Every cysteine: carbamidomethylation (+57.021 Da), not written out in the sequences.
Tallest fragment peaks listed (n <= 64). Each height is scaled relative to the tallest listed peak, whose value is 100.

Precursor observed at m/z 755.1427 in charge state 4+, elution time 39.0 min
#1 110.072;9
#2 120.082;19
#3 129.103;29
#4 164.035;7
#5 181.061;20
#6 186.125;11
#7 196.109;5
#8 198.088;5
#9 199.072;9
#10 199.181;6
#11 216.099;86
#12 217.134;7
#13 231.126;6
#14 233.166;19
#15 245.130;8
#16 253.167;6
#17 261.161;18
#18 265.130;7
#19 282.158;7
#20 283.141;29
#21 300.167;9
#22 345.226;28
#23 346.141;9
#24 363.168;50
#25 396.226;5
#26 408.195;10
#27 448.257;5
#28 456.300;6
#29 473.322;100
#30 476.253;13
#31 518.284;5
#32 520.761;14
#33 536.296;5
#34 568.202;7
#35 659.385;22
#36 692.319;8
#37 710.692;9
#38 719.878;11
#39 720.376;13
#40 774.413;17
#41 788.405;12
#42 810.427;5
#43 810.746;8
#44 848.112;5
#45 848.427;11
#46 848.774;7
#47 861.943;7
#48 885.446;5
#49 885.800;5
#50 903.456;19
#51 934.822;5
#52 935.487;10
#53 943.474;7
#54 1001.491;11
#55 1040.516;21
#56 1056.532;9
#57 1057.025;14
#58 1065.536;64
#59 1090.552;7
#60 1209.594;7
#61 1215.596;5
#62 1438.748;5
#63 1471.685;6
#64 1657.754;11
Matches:
* SQFLINGKPFYFHGVNKHEDADIRGK (99%)
Elemental formula: C138H205N39O38
Theoretical neutral mass: 3016.5308 Da
Error: +3.6 ppm
Cleavages seen: 14 of 25
From protein: Beta-glucuronidase (GUSB, P08236)
Protein positions: 334-359
Taxon: Homo sapiens
Neutral mass: 3016.542 Da
Order not shown by the fragments: S1-Q2, I5-K8, P9-F10, G14-K17, I23-K26
Peak identities:
#1 110.072;9 <imm H>
#2 120.082;19 <imm F>
#3 129.103;29 <y1-18>
#4 164.035;7 <?>
#5 181.061;20 <?>
#6 186.125;11 <y2-18>
#7 196.109;5 <?>
#8 198.088;5 <b2-18>
#9 199.072;9 <b2-17>
#10 199.181;6 <?>
#11 216.099;86 <b2>
#12 217.134;7 <int PF-28>
#13 231.126;6 <?>
#14 233.166;19 <int FL-28>
#15 245.130;8 <int PF>
#16 253.167;6 <?>
#17 261.161;18 <int FL>
#18 265.130;7 <?>
#19 282.158;7 <?>
#20 283.141;29 <?>
#21 300.167;9 <int NGK>
#22 345.226;28 <?>
#23 346.141;9 <b3-17>
#24 363.168;50 <b3>
#25 396.226;5 <?>
#26 408.195;10 <int PFY>
#27 448.257;5 <a4>
#28 456.300;6 <y4-17>
#29 473.322;100 <y4>
#30 476.253;13 <b4>
#31 518.284;5 <?>
#32 520.761;14 <y9^2+>
#33 536.296;5 <?>
#34 568.202;7 <?>
#35 659.385;22 <y6>
#36 692.319;8 <int PFYFH>
#37 710.692;9 <y18^3+>
#38 719.878;11 <y13^2+>
#39 720.376;13 <y13^2+ M+1>
#40 774.413;17 <y7>
#41 788.405;12 <y14^2+>
#42 810.427;5 <?>
#43 810.746;8 <b21^3+>
#44 848.112;5 <y22^3+>
#45 848.427;11 <?>
#46 848.774;7 <?>
#47 861.943;7 <y15^2+>
#48 885.446;5 <y8-18>
#49 885.800;5 <y23^3+>
#50 903.456;19 <y8>
#51 934.822;5 <y24^3+>
#52 935.487;10 <?>
#53 943.474;7 <y16^2+>
#54 1001.491;11 <?>
#55 1040.516;21 <y9>
#56 1056.532;9 <y18-18^2+>
#57 1057.025;14 <y18-17^2+>
#58 1065.536;64 <y18^2+>
#59 1090.552;7 <?>
#60 1209.594;7 <?>
#61 1215.596;5 <b21^2+>
#62 1438.748;5 <y13>
#63 1471.685;6 <?>
#64 1657.754;11 <?>

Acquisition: The biological material was derived from Homo sapiens. Protein digestion was performed with trypsin. Ions fragmented via HCD.